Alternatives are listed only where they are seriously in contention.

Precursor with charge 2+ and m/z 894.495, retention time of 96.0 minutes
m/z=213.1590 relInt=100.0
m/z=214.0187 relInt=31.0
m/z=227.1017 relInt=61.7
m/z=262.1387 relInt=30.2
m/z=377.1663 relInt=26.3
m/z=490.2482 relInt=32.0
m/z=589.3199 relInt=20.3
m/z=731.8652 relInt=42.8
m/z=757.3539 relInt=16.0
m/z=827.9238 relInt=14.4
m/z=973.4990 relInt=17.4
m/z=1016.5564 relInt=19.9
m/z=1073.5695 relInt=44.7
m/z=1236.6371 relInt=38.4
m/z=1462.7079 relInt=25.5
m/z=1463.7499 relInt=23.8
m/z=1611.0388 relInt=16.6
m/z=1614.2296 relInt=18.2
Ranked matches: {"VLLPEYGGTK[+42.0106]VVLDDK": 0.99}
Formula: C82H134N18O26
Monoisotopic mass: 1786.9717 Da
Protein match: 10 kDa heat shock protein, mitochondrial (HSPE1, P61604)
Species: Homo sapiens
Residues the ladder does not order: V1-L2, P4-E5, G8-V11, D15-K16
Annotated peaks:
213.1590 → b2
227.1017 → int PE
262.1387 → y2
377.1663 → y3
490.2482 → y4
589.3199 → y5
731.8652 → y13^2+
1016.5564 → y9
1073.5695 → y10
1236.6371 → y11

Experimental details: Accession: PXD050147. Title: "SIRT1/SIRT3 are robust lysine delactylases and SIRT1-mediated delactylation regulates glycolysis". This sample is of Homo sapiens origin. The study asks whether the sirtuins SIRT1 and SIRT3 remove lysine lactylation (Kla) and which proteins they target. Proteins from wild-type, SIRT1 knockout and SIRT3 knockout HepG2 cells were digested, and lactylated or acetylated peptides were enriched with pan-specific antibodies and quantified. Conditions of this sample: strain: HepG2; material: cells; health: hepatoblastoma; genotype: wild type; extract: lysine acetylation peptide enrichment (pan anti-Kac). Proteins were digested with trypsin. The measurements used Q Exactive HF as the mass spectrometer and HCD for fragmentation.